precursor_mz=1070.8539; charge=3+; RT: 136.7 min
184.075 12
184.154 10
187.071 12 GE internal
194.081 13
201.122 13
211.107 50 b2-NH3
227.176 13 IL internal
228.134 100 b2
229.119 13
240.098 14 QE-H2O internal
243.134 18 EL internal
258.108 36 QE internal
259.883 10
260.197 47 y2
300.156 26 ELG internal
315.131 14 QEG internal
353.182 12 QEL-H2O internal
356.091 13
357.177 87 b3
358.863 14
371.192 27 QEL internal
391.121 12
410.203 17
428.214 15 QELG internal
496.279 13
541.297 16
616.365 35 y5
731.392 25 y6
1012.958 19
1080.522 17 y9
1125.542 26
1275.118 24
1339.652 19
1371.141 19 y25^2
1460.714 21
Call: VQELGAGEILLTSM(+15.99)DRDGTQEGYDNEILK (0.90)
Modifications: oxidation on M14
Elemental formula: C135H220N36O52S
Calculated mass: 3209.5398 Da
Precursor mass error: +0.0 ppm
Matched intensity: 68%
Bonds covered: 7 of 28
Source protein: Imidazole glycerol phosphate synthase subunit HisF (hisF, Q8KCB0)
Species: Chlorobaculum tepidum
Precursor neutral mass: 3209.540 Da
Order taken from the database: V1-Q2, G5-Q20, E21-Y23, N25-I27, L28-K29

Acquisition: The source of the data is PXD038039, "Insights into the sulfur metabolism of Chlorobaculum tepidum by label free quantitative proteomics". Taxonomy: Chlorobaculum tepidum TLS. Conditions of this sample: material: whole cell lysate; time: 20 hours post incubation. Protease for the digest: trypsin. The technique used to fragment the peptides was HCD.